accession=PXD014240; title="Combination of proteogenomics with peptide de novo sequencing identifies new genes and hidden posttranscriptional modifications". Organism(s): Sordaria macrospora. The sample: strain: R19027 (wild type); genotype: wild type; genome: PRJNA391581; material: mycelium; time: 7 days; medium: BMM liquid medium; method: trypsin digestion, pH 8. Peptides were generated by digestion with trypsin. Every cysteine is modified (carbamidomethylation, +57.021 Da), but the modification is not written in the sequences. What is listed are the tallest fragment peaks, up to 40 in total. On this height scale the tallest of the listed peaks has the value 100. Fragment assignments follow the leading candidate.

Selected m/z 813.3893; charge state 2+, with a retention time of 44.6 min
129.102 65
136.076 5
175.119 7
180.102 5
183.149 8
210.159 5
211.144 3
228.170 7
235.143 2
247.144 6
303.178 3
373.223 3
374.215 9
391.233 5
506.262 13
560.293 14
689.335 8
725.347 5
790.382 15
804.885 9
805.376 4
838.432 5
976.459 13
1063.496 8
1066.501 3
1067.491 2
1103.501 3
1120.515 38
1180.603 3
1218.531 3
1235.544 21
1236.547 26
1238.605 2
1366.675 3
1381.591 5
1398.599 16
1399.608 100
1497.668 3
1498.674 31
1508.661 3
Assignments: 136.076 (imm. Y), 175.119 (y1+), 210.159 (b2-H2O+), 211.144 (b2-NH3+), 228.170 (b2+), 303.178 (y2+), 373.223 (b3-H2O+), 374.215 (y3+), 391.233 (b3+), 506.262 (b4+), 560.293 (y4+), 689.335 (y5+), 790.382 (y6+), 804.885 (precursor-NH3++), 976.459 (y7+), 1063.496 (y8+), 1103.501 (y9-NH3+), 1120.515 (y9+), 1218.531 (y10-NH3+), 1235.544 (y10+), 1236.547 (y10+ isotope), 1381.591 (y11-NH3+), 1398.599 (y11+), 1497.668 (y12+)
Peptide call: KVYDGSWTEWAQR 99%
Modified residues: none; Calculated mass: 1624.7634 Da; Precursor mass error: +0.4 ppm; Share of listed intensity explained: 49%; Bond coverage: 12 of 12; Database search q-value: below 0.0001; Source protein: Rhodanese domain-containing protein (SMACR_07393, A0A8S8ZGU9); Protein's organism: Sordaria macrospora